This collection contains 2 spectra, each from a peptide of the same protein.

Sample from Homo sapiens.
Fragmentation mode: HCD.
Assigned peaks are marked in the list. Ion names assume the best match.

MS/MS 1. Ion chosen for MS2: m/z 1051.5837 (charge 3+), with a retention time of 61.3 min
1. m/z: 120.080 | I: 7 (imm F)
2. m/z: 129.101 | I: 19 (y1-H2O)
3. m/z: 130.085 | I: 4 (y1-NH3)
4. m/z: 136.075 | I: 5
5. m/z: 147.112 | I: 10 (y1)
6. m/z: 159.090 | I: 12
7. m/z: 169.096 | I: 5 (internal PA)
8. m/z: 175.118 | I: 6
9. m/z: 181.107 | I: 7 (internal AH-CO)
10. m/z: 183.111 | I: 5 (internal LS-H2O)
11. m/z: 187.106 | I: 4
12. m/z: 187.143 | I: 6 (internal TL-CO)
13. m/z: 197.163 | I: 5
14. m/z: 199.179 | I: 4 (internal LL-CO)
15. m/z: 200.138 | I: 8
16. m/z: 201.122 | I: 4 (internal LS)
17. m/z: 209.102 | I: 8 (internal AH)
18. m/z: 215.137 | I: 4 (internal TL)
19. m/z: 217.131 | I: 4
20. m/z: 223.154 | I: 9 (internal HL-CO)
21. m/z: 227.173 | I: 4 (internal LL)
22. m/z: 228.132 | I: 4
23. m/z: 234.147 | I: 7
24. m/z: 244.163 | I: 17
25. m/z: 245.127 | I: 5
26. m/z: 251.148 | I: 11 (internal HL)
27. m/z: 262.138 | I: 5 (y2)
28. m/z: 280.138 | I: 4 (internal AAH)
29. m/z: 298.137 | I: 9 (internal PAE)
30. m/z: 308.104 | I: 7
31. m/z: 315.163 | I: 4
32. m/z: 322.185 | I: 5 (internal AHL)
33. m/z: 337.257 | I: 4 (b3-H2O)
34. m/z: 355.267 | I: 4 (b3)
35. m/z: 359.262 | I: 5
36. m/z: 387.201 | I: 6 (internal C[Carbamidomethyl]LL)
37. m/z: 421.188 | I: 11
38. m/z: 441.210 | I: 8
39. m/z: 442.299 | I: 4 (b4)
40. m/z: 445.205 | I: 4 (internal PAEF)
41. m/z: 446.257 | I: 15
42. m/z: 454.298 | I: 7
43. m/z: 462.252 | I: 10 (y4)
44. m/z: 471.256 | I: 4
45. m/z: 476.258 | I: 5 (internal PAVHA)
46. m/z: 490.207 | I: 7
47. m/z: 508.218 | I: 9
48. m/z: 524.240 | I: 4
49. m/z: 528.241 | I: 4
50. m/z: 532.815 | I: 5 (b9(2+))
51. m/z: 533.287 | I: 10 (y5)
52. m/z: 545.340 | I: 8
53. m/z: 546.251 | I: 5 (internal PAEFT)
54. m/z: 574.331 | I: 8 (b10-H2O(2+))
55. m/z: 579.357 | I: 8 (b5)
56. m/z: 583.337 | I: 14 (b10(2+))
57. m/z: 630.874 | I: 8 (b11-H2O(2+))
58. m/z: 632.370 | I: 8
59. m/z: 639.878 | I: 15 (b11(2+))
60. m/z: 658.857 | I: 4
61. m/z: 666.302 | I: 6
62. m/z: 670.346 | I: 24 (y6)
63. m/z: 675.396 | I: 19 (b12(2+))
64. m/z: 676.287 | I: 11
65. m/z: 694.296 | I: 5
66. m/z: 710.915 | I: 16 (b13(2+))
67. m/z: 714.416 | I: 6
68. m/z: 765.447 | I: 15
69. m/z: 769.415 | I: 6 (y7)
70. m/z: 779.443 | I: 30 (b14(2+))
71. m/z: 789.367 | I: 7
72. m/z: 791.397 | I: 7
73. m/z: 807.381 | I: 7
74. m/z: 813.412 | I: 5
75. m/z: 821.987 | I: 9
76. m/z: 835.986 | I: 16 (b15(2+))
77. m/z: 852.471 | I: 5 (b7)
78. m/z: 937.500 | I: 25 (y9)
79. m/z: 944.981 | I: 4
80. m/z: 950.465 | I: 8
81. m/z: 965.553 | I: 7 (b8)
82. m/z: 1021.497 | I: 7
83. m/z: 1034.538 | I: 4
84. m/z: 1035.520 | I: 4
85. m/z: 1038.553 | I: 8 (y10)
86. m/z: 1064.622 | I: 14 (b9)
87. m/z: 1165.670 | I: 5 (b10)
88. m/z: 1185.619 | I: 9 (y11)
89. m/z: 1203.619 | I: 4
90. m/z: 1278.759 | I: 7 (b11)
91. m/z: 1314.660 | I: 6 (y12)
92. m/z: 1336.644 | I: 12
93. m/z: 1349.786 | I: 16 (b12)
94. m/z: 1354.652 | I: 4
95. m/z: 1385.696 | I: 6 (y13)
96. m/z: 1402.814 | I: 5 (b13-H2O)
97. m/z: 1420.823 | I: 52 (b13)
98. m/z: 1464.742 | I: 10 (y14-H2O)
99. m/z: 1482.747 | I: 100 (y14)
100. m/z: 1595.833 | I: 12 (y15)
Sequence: KLLSHC[Carbamidomethyl]LLVTLAAHLPAEFTPAVHASLDK
How sure: 99%

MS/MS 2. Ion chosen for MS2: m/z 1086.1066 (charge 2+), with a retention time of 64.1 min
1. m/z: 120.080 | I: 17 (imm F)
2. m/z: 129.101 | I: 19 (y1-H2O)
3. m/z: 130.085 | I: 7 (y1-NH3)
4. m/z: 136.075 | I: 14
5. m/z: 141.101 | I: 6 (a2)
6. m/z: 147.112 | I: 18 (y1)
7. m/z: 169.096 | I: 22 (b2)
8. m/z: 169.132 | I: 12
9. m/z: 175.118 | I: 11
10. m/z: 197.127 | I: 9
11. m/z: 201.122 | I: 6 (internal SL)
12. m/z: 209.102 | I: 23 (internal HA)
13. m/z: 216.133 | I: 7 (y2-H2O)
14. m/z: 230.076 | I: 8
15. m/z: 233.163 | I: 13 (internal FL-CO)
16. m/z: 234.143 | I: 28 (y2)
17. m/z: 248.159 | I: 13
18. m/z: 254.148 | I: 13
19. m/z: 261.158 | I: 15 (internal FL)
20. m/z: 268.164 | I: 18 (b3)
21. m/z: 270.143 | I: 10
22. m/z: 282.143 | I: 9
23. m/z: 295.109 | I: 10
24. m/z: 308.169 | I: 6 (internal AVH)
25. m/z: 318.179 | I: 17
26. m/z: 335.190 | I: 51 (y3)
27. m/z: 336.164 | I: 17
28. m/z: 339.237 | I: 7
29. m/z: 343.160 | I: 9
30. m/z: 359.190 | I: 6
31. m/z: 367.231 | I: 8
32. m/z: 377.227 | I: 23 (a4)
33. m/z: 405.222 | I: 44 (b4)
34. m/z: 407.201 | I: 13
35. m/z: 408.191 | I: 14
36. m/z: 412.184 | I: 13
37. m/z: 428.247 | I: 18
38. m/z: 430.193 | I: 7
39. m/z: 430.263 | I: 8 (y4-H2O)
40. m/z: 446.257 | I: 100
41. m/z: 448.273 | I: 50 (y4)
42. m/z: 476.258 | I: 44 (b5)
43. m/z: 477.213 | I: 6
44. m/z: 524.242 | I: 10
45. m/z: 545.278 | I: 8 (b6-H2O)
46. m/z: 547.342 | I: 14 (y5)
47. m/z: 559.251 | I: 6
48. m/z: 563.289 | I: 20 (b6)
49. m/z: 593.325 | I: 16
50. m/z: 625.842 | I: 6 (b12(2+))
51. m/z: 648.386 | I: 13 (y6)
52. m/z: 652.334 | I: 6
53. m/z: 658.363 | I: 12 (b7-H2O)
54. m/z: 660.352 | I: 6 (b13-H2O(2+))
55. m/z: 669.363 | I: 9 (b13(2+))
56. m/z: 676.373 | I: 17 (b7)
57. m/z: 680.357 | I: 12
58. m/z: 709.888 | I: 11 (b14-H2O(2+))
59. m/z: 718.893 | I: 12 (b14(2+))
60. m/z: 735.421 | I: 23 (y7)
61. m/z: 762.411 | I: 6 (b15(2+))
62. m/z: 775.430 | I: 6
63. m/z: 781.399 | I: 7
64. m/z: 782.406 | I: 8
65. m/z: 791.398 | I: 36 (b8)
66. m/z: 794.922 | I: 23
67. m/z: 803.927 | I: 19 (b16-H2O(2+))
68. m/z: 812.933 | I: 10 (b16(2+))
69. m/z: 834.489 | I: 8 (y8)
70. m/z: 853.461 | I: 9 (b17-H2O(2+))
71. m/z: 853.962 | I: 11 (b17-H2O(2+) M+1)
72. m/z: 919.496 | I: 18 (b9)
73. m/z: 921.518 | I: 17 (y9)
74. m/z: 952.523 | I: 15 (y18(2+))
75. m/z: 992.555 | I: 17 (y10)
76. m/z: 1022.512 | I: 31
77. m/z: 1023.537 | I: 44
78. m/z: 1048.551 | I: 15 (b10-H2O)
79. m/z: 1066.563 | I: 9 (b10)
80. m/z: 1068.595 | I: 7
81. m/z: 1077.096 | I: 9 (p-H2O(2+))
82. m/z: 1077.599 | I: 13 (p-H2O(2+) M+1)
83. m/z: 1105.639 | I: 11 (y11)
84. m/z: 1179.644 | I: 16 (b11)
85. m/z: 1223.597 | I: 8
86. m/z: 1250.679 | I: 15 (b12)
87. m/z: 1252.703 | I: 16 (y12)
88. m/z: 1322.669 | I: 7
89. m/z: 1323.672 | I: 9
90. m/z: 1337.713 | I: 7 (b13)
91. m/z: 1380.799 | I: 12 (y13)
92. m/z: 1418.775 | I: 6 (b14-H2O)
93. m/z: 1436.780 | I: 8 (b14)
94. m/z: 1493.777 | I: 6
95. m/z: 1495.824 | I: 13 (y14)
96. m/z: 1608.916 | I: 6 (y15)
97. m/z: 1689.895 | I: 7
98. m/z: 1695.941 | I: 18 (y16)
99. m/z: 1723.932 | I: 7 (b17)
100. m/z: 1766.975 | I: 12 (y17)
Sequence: PAVHASLDKFLASVSTVLTSK
How sure: 99%

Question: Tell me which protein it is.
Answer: Hemoglobin subunit alpha (HBA1, P69905).

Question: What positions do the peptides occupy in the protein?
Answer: KLLSHCLLVTLAAHLPAEFTPAVHASLDK (100-128), PAVHASLDKFLASVSTVLTSK (120-140).

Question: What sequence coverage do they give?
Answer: 41 of 142 residues covered (29%).